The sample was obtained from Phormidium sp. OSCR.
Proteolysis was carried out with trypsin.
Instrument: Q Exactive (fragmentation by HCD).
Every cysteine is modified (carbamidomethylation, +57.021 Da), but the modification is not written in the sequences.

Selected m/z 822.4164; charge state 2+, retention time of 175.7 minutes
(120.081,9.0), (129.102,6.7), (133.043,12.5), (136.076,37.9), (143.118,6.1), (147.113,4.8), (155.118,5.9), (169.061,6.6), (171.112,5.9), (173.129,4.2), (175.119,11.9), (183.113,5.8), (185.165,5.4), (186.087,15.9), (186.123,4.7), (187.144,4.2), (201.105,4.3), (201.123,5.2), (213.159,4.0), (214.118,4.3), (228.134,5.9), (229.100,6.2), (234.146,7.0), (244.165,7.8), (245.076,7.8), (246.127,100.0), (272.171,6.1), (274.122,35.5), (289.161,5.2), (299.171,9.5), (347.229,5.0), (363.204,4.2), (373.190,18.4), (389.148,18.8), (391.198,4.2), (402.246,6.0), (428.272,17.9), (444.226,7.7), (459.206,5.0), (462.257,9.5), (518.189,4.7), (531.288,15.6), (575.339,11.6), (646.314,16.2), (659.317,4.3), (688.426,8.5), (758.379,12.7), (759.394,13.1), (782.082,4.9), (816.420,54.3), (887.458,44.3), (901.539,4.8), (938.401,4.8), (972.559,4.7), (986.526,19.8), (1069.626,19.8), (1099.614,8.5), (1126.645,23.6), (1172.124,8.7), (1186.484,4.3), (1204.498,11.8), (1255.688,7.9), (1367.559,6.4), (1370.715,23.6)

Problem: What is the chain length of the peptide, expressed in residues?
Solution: The peptide is 15 residues long.

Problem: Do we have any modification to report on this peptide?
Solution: None to report.

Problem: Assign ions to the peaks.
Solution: {"y1+": 147.113, "y2+": 234.146, "y3+": 347.229, "y4+": 462.257, "y5+": 575.339, "y6+": 688.426, "y8+": 901.539, "y10+": 1069.626, "y11+": 1126.645, "y12+": 1255.688, "y13+": 1370.715, "b2+": 274.122, "b3+": 389.148, "b4+": 518.189, "y1-H2O+": 129.102, "b9-H2O+": 938.401, "a1+": 133.043, "a2+": 246.127}

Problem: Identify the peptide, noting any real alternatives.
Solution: CIDEGPANVILDLSK
Posterior probability: 99%

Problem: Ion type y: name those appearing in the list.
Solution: y1, y2, y3, y4, y5, y6, y8, y10, y11, y12 and y13.